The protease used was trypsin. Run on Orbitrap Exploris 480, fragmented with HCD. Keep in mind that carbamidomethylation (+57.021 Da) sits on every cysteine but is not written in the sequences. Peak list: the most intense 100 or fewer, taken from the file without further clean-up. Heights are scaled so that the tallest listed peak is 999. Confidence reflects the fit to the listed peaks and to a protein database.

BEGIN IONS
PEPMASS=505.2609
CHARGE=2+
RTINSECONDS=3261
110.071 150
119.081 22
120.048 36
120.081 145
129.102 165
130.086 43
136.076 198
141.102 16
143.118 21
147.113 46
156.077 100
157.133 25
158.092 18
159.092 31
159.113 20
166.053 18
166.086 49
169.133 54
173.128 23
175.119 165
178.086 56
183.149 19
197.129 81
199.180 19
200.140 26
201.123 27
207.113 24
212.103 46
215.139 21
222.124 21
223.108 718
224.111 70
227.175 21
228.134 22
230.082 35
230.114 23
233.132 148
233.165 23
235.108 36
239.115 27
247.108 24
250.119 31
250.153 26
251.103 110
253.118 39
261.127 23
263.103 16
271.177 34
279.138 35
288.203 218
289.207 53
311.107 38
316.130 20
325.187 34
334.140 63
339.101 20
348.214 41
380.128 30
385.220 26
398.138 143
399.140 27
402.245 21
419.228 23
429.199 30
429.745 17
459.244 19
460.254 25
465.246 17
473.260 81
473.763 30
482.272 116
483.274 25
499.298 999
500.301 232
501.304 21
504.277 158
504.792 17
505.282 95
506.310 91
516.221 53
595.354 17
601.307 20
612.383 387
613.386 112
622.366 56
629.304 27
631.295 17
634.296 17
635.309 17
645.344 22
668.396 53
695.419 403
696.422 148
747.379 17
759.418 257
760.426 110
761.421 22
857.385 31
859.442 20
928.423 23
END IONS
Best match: SYM[Oxidation]IPNIR
Estimated confidence: secure, 99%
PTMs: oxidation on M3
Formula: C44H72N12O13S
Bonds covered: 6 of 7
Neutral mass: 1008.507 Da
Peptide ends: one end was not made by the enzyme
Order not shown by the fragments: S1-Y2
Ion assignments: 175.12 = y1, 288.20 = y2, 402.25 = y3, 499.30 = y4, 250.15 = y4++, 612.38 = y5, 759.42 = y6, 251.10 = b2, 398.14 = b3, 158.09 = y1-NH3, 271.18 = y2-NH3, 385.22 = y3-NH3, 482.27 = y4-NH3, 595.35 = y5-NH3, 695.42 = y6-CH4SO, 334.14 = b3-CH4SO, 380.13 = b3-H2O, 223.11 = a2, 473.26 = prec-CH4SO++, 200.14 = int. NI-CO, 212.10 = int. PN, 228.13 = int. NI, 233.13 = int. M[Oxidation]I-CO, 261.13 = int. M[Oxidation]I, 311.11 = int. YM[Oxidation], 325.19 = int. IPN, 136.08 = immonium Y, 224.11 = a2 isotope, 289.21 = y2 isotope, 399.14 = b3 isotope, 473.76 = prec-CH4SO++ isotope, 483.27 = y4-NH3 isotope, 500.30 = y4 isotope, 501.30 = y4 2nd isotope, 613.39 = y5 isotope, 696.42 = y6-CH4SO isotope, 760.43 = y6 isotope